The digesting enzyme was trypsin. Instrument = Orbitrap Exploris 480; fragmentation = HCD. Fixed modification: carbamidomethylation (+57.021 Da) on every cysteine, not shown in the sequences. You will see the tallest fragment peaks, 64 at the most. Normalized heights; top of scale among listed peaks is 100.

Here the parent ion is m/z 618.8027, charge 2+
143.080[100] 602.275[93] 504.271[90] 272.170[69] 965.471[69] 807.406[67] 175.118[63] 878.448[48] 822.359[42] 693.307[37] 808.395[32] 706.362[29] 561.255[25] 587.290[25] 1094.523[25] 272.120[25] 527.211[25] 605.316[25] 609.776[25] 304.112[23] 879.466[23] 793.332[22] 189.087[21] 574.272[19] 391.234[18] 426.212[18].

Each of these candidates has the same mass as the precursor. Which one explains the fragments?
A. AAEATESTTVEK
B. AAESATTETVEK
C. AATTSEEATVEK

B

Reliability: very strong, 99%
What each peak is:
143.080 → b2
272.120 → b3
574.272 → y11-H2O++
605.316 → y5
706.362 → y6
807.406 → y7
878.448 → y8
965.471 → y9
1094.523 → y10